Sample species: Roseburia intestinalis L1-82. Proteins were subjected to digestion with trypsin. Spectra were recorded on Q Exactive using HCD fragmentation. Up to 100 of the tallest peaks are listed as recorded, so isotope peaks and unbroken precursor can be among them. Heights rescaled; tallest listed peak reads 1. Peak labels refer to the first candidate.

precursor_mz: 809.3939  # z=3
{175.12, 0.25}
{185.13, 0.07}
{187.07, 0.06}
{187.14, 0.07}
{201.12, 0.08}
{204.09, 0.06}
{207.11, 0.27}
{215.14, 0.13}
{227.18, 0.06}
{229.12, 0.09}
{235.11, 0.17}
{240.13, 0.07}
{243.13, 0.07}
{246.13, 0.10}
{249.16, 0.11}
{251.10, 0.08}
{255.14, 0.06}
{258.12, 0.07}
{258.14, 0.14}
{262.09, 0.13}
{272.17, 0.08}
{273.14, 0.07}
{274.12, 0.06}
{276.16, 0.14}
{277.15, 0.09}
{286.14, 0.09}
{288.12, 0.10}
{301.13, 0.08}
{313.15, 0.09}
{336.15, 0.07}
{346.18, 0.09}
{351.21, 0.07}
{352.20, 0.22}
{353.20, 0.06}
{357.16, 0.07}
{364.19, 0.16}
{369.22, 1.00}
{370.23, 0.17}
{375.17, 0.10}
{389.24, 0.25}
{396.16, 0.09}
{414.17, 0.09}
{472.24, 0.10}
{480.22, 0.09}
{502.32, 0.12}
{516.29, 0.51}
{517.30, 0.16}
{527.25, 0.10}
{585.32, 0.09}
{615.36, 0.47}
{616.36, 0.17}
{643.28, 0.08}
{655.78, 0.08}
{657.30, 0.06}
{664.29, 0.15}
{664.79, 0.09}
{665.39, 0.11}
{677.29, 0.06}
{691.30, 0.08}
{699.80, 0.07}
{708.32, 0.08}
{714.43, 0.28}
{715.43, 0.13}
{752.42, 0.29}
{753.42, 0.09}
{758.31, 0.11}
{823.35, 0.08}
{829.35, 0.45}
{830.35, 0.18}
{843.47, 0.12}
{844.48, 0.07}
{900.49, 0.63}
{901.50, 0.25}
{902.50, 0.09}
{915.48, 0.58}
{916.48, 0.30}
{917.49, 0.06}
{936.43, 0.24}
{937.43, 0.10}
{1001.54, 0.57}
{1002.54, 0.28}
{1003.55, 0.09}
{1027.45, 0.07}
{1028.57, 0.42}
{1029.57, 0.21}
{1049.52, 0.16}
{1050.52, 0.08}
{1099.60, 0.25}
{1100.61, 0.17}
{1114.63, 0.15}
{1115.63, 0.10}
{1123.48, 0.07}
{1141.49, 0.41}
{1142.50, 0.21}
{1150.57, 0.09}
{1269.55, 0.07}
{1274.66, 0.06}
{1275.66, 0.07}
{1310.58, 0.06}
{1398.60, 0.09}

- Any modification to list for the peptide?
  No modifications to list.

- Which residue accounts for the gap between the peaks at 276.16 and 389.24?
  Measured gap 113.08 versus residue mass 113.08: a match to leucine or isoleucine (L/I).

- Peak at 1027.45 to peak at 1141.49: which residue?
  Gap: 114.04 | Match: asparagine (N) | Residue mass: 114.04

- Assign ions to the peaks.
  258.14 y2-H2O; 276.16 y2; 286.14 int(DGL); 313.15 int(PTN); 346.18 int(IYS-H2O); 364.19 int(IYS); 389.24 y3; 396.16 int(YSY-H2O); 414.17 int(YSY); 480.22 b5; 502.32 y4; 527.25 int(IYSY); 643.28 b6; 655.78 b12-NH3^2; 664.29 b12^2; 664.79 b12^2+i; 665.39 y5; 691.30 b13-NH3^2; 699.80 b13^2; 752.42 y6; 753.42 y6+i; 758.31 b7; 829.35 b8; 830.35 b8+i; 915.48 y7; 916.48 y7+i; 917.49 y7+2i; 1027.45 b10; 1028.57 y8; 1029.57 y8+i; 1099.60 y9; 1100.61 y9+i; 1123.48 b11-H2O; 1141.49 b11; 1142.50 b11+i; 1398.60 b13

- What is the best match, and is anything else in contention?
  GDGLHYDAPTNWAIYSYILEK (0.99)